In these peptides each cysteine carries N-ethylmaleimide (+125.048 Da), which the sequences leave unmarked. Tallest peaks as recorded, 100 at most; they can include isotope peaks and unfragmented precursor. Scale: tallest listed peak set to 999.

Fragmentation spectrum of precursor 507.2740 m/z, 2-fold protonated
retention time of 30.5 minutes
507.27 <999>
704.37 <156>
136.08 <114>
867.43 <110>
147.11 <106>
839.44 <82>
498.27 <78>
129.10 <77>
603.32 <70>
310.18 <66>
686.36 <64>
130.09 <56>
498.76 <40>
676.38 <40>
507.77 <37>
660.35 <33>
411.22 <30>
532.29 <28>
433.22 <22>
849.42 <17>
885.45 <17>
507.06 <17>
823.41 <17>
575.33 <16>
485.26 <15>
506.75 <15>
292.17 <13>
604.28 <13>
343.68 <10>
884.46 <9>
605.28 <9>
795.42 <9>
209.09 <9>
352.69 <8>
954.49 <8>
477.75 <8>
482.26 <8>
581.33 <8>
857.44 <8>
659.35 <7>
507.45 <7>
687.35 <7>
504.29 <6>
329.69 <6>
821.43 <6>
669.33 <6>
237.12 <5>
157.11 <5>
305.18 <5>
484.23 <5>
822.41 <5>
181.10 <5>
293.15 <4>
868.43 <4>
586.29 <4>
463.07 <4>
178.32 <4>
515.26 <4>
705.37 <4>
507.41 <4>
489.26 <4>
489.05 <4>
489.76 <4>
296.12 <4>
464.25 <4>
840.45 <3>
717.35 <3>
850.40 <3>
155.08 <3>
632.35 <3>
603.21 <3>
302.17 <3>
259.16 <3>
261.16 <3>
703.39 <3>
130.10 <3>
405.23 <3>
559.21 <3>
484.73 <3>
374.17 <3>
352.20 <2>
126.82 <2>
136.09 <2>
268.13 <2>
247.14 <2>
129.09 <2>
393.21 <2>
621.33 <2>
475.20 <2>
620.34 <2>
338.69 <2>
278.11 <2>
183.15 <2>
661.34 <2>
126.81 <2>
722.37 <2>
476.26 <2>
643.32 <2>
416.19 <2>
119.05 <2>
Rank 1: RFEVATYK
ID confidence: confident
Molecular formula: C47H72N12O13 | Precursor mass error: -0.7 ppm | Observed mass: 1012.533 Da | Residues the ladder does not order: F2-E3
Peaks accounted for: 129.10 y(1)-H2O, 130.09 y(1)-NH3, 136.08 immonium Y, 147.11 y(1), 292.17 y(2)-H2O, 293.15 y(2)-NH3, 302.17 b(5) 2+, 310.18 y(2), 343.68 b(6)-H2O 2+, 352.69 b(6) 2+, 393.21 y(3)-H2O, 405.23 a(3), 411.22 y(3), 416.19 b(3)-NH3, 433.22 b(3), 464.25 y(4)-H2O, 482.26 y(4), 498.27 precursor-H2O 2+, 498.76 precursor-NH3 2+, 504.29 a(4), 507.27 precursor 2+, 507.77 precursor 2+ isotope, 515.26 b(4)-NH3, 532.29 b(4), 575.33 a(5), 581.33 y(5), 603.32 b(5), 676.38 a(6), 686.36 b(6)-H2O, 687.35 b(6)-NH3, 704.37 b(6), 705.37 b(6) isotope, 839.44 a(7), 849.42 b(7)-H2O, 850.40 b(7)-NH3, 857.44 y(7), 867.43 b(7)

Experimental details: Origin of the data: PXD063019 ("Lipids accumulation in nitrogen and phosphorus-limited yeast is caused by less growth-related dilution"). Species in the dataset: Yarrowia lipolytica and Rhodotorula toruloides. Experimental condition: strain: IFO0880; material: cells; method: label-free data-dependent acquisition, Orbitrap Fusion Lumos. Digestion of the proteins employed trypsin. Precursors were fragmented using HCD.